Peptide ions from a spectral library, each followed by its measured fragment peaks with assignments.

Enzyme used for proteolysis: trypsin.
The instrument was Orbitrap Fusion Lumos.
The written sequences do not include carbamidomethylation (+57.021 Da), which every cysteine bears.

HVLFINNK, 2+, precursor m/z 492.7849
```text
[101.069,7%]
[102.055,8%]
[104.053,4%]
[110.071,65%] = imm H
[120.080,20%] = imm F
[129.066,12%]
[129.102,51%] = y1-H2O
[130.086,20%] = y1-NH3
[136.075,25%]
[138.066,7%]
[143.081,10%]
[147.112,28%] = y1
[164.118,12%]
[173.128,9%]
[175.119,43%]
[181.097,5%]
[185.165,5%] = int(VL-CO)
[187.144,11%]
[191.084,7%]
[201.123,10%]
[209.092,8%]
[209.139,100%] = a2
[212.103,6%]
[213.159,7%] = int(VL)
[215.139,9%]
[218.150,14%]
[226.118,13%]
[228.134,5%] = int(IN)
[233.164,10%]
[235.110,16%]
[237.134,63%] = b2
[240.098,17%]
[244.129,15%] = y2-NH3
[244.165,7%]
[261.157,36%] = y2
[271.177,4%]
[283.144,5%]
[285.227,5%]
[288.203,10%]
[311.137,7%]
[313.152,5%]
[315.176,5%]
[323.135,21%]
[324.121,5%]
[332.207,31%] = b3-H2O
[341.145,18%]
[344.171,10%]
[347.629,5%]
[348.195,7%]
[350.218,23%] = b3
[358.172,15%] = y3-NH3
[360.227,5%] = int(VLF)
[375.199,32%] = y3
[377.181,6%]
[381.213,17%]
[382.176,4%]
[394.208,7%]
[429.161,7%]
[469.289,8%] = a4
[471.253,6%] = y4-NH3
[475.209,7%]
[476.184,5%]
[484.203,12%]
[484.695,9%]
[488.282,16%] = y4
[497.286,35%] = b4
[522.232,4%]
[528.280,37%]
[579.257,9%]
[582.378,4%] = a5
[593.374,9%]
[602.313,4%]
[605.323,8%]
[606.326,18%]
[610.370,16%] = b5
[618.326,4%] = y5-NH3
[627.348,10%]
[635.349,18%] = y5
[636.252,4%]
[637.257,8%]
[644.371,5%]
[660.328,4%]
[703.358,5%]
[724.404,6%]
[728.397,18%]
[731.406,11%] = y6-NH3
[748.433,48%] = y6
[751.364,12%]
[767.346,7%]
[768.389,6%]
[769.388,36%]
[772.428,10%]
[775.351,5%]
[788.373,4%]
[837.412,8%]
[839.304,14%]
[839.440,6%]
[847.496,17%] = y7
[857.314,8%]
[870.435,19%]
```
Confidence: very high, 99%

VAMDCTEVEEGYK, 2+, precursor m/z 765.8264
```text
[129.098,25%]
[130.086,9%] = y1-NH3
[133.043,15%] = imm C(cam)
[136.076,14%] = imm Y
[143.117,20%] = a2
[147.112,17%] = y1
[157.097,20%]
[167.081,15%]
[169.097,8%]
[169.133,31%]
[171.113,22%] = b2
[175.090,8%]
[175.119,21%]
[185.092,27%]
[195.077,8%]
[197.128,17%]
[199.107,9%]
[201.124,7%]
[215.139,8%]
[227.103,11%]
[233.095,9%]
[255.145,7%]
[261.090,12%]
[262.150,19%]
[272.171,18%]
[294.182,6%]
[314.667,7%]
[318.110,7%] = int(AMD)
[325.188,13%]
[341.145,6%]
[357.158,13%]
[364.162,8%]
[367.197,22%] = y3
[391.129,6%] = int(CTE)
[415.179,7%] = int(VEEG)
[432.197,7%]
[478.232,8%] = y4-H2O
[493.202,9%]
[496.238,19%] = y4
[506.156,8%] = int(DCTE)
[523.224,6%]
[607.275,26%] = y5-H2O
[625.279,28%] = y5
[628.321,19%]
[659.817,6%]
[692.765,7%]
[699.360,9%]
[701.250,9%]
[701.787,11%]
[702.345,11%]
[717.334,28%]
[724.345,26%] = y6
[734.347,10%]
[738.350,8%]
[747.318,7%]
[747.790,9%]
[796.409,100%]
[805.460,7%]
[833.458,7%]
[853.384,18%] = y7
[858.916,7%]
[866.417,15%]
[885.435,7%]
[886.453,6%]
[901.313,14%]
[925.428,6%]
[928.460,9%]
[936.424,7%] = y8-H2O
[954.433,28%] = y8
[958.464,44%]
[999.529,8%]
[1012.345,8%]
[1022.510,52%]
[1029.374,10%]
[1053.530,10%]
[1062.555,8%]
[1083.544,8%]
[1090.511,7%]
[1092.521,10%]
[1114.472,7%] = y9
[1120.497,7%]
[1122.546,7%]
[1158.404,18%]
[1172.530,15%]
[1182.553,10%]
[1183.587,8%]
[1229.493,34%] = y10
[1256.472,6%]
[1271.520,12%]
[1279.579,10%]
[1288.618,7%]
[1316.646,8%]
[1352.452,7%]
[1360.531,14%] = y11
[1511.588,48%]
[1560.730,32%]
[1787.840,47%]
[2013.977,46%]
[2111.027,87%]
[2198.072,28%]
```
Confidence: very high, 99%

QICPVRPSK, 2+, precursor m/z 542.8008
```text
[129.066,3%]
[129.102,2%] = y1-H2O
[130.086,1%] = y1-NH3
[133.043,21%] = imm C(cam)
[147.113,2%] = y1
[169.134,4%] = int(PV-CO)
[196.145,15%]
[197.128,13%] = int(PV)
[214.155,25%] = a2
[224.139,8%] = b2-H2O
[225.124,4%] = b2-NH3
[234.145,2%] = y2
[242.150,7%] = b2
[267.110,1%]
[294.146,2%]
[331.198,6%] = y3
[336.203,1%]
[353.231,6%] = int(PVR)
[356.176,2%]
[357.161,2%] = int(CPV)
[384.170,6%] = b3-H2O
[385.156,7%] = b3-NH3
[402.181,3%] = b3
[413.224,3%] = y7-H2O 2+
[413.719,4%] = y7-NH3 2+
[487.300,8%] = y4
[496.235,2%]
[513.263,3%] = int(CPVR)
[524.790,1%]
[534.293,3%] = prec-NH3 2+
[555.326,13%]
[586.369,5%] = y5
[665.410,4%] = y6-H2O
[666.398,5%] = y6-NH3
[683.422,100%] = y6
[697.348,2%]
[715.356,11%]
[736.395,2%] = b6-H2O
[737.379,4%] = b6-NH3
[825.440,2%] = y7-H2O
[826.427,6%] = y7-NH3
[843.450,89%] = y7
[938.496,16%] = b8
[939.484,2%]
[956.534,5%] = y8
[1049.560,4%]
[1066.581,56%]
```
Confidence: very high, 99%

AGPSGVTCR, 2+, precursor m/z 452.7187
```text
[101.071,1%] = a2
[127.086,6%] = int(GP-CO)
[129.066,3%] = b2
[155.082,5%] = int(GP)
[157.097,9%] = int(GV)
[167.082,2%] = int(PS-H2O)
[175.119,5%] = y1
[185.092,7%] = int(PS)
[224.103,3%] = int(GPS-H2O)
[226.119,2%] = b3
[242.113,4%] = int(GPS)
[262.086,2%] = int(TC)
[268.131,1%]
[295.140,1%] = b4-H2O
[313.187,2%]
[318.123,3%] = y2-NH3
[335.151,3%] = y2
[341.182,1%] = int(PSGV)
[370.209,1%]
[419.171,4%] = y3-NH3
[436.197,20%] = y3
[535.265,10%] = y4
[575.261,1%] = y5-NH3
[592.286,55%] = y5
[661.307,13%] = y6-H2O
[662.302,1%]
[678.307,2%]
[679.317,100%] = y6
[689.300,11%]
[735.379,1%]
[758.359,3%] = y7-H2O
[776.369,41%] = y7
[789.368,1%]
[815.385,4%] = y8-H2O
[833.389,6%] = y8
```
Confidence: very high, 99%

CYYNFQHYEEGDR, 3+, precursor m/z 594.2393
```text
[147.112,19%]
[169.134,8%]
[175.119,23%] = y1
[187.144,9%]
[195.113,5%]
[197.128,15%]
[200.139,5%]
[201.123,85%]
[214.118,6%]
[215.139,18%]
[229.118,32%]
[233.093,5%]
[242.150,6%]
[243.134,9%]
[247.107,8%]
[258.145,7%]
[261.156,6%]
[262.140,7%]
[272.171,6%]
[275.172,24%]
[278.113,12%]
[279.080,10%]
[294.182,5%]
[296.106,45%] = a2
[318.145,7%]
[322.187,8%]
[326.171,7%]
[330.166,6%]
[347.167,6%] = y3
[350.218,5%]
[357.160,6%]
[358.161,26%]
[371.239,8%]
[372.188,8%]
[379.209,6%]
[388.256,8%]
[389.215,17%]
[433.255,8%]
[451.231,7%]
[454.208,5%]
[458.235,8%]
[461.251,25%]
[473.225,6%]
[476.209,7%] = y4
[478.215,7%]
[479.265,8%]
[488.283,16%]
[496.770,6%]
[508.710,9%] = y8-NH3 2+
[545.798,7%]
[561.257,7%]
[573.257,9%]
[574.331,15%]
[576.271,6%]
[591.362,16%]
[592.353,10%]
[605.254,18%] = y5
[617.326,16%]
[625.253,7%]
[636.382,41%]
[641.336,9%]
[674.335,6%]
[701.334,7%]
[702.389,33%]
[711.133,9%]
[718.369,63%]
[724.360,7%]
[738.326,6%]
[768.315,40%] = y6
[773.426,10%]
[783.399,30%]
[784.391,8%]
[796.407,28%]
[804.370,14%]
[813.401,10%]
[830.432,9%]
[831.449,38%]
[839.388,13%]
[842.466,6%]
[870.398,10%]
[895.475,7%]
[902.439,5%]
[905.375,61%] = y7
[915.400,5%]
[941.433,9%]
[942.484,10%]
[945.463,6%]
[960.498,41%]
[970.517,22%]
[972.451,15%]
[973.479,9%]
[987.488,9%]
[988.509,7%]
[992.526,66%]
[1005.485,8%]
[1033.430,10%] = y8
[1089.585,100%]
[1180.503,8%] = y9
[1294.550,13%] = y10
[1457.614,22%] = y11
```
Confidence: very high, 99%

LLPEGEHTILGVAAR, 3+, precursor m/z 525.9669
```text
[136.076,1%]
[175.119,6%] = y1
[187.144,1%]
[199.108,5%] = int(PE-CO)
[199.181,31%] = a2
[227.103,5%] = int(PE)
[227.176,8%] = b2
[228.135,2%] = int(GVA)
[233.165,2%]
[239.114,1%] = int(HT)
[246.126,1%]
[261.160,1%]
[267.111,1%] = int(EH)
[284.125,3%] = int(PEG)
[312.144,2%]
[315.177,2%]
[317.194,6%] = y3
[324.132,1%] = int(GEH)
[360.669,2%]
[373.677,4%]
[385.173,2%]
[407.170,1%]
[413.124,2%]
[413.169,4%] = int(PEGE)
[416.263,2%] = y4
[419.232,5%]
[425.179,2%] = int(GEHT)
[453.173,1%] = int(EGEH)
[473.283,33%] = y5
[517.262,1%]
[522.230,8%]
[538.262,1%]
[550.226,14%] = int(PEGEH)
[586.367,44%] = y6
[599.324,2%]
[605.269,4%]
[607.254,6%]
[620.321,2%]
[623.290,1%]
[633.263,18%]
[651.275,21%] = int(PEGEHT)
[672.808,1%]
[675.864,2%]
[677.337,3%]
[678.352,1%]
[681.814,3%]
[692.339,3%]
[697.435,1%]
[699.451,21%] = y7
[705.406,1%]
[706.407,2%]
[708.371,2%]
[718.356,8%]
[736.369,8%]
[746.346,4%]
[755.417,2%]
[756.467,1%]
[764.359,9%]
[779.402,3%]
[782.494,1%] = y8-H2O
[785.431,1%]
[790.428,3%]
[800.499,32%] = y8
[824.406,4%]
[825.488,2%]
[877.442,2%] = b8
[878.457,1%]
[919.540,13%] = y9-H2O
[934.460,4%]
[937.557,25%] = y9
[1033.536,2%]
[1066.595,2%] = y10
[1088.588,2%]
[1105.600,12%]
[1123.620,24%] = y11
[1216.646,7%]
[1234.652,19%] = y12-H2O
[1252.662,17%] = y12
[1262.657,2%]
[1313.694,8%]
[1331.708,42%] = y13-H2O
[1349.717,100%] = y13
```
Confidence: very high, 99%